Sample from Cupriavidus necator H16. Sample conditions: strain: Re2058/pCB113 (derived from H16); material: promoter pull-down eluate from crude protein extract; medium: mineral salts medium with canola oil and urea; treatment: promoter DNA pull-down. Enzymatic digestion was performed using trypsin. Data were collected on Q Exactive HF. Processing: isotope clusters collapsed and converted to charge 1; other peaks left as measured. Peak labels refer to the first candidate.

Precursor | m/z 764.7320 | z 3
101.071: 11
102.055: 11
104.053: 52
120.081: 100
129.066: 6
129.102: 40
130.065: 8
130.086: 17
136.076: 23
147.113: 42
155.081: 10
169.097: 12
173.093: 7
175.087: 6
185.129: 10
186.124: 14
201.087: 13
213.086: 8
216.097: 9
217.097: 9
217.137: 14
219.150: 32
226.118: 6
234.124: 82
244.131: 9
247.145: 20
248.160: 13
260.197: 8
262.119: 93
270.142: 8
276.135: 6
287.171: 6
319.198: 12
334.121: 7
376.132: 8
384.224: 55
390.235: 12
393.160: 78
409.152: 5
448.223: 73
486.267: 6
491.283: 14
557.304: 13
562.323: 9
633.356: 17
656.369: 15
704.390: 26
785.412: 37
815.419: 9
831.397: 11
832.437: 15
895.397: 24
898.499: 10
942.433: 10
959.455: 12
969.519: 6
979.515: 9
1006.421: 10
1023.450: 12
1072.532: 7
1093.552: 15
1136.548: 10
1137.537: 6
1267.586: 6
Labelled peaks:
| m/z | ion |
|---|---|
| 147.11 | y_1 |
| 248.16 | y_2 |
| 319.20 | y_3 |
| 390.24 | y_4 |
| 491.28 | y_5 |
| 562.32 | y_6 |
| 633.36 | y_7 |
| 704.39 | y_8 |
| 832.44 | y_9 |
| 979.52 | y_10 |
| 1093.55 | y_11 |
| 173.09 | b_2 |
| 486.27 | b_4 |
| 557.30 | b_5 |
| 656.37 | b_6 |
| 785.41 | b_7 |
| 898.50 | b_8 |
| 969.52 | b_9 |
| 129.10 | y_1-18 |
| 130.09 | y_1-17 |
| 815.42 | y_9-17 |
| 155.08 | b_2-18 |
| 226.12 | AAT-18 internal |
| 244.13 | AAT internal |
| 101.07 | immonium Q |
| 102.06 | immonium E |
| 120.08 | immonium F |
Shortlist:
- ATK(cam)QAVEIAETNFQAAATAATK - uncertain
- (cam)-ATKQAVEIAETNFQAAATAATK - outside chance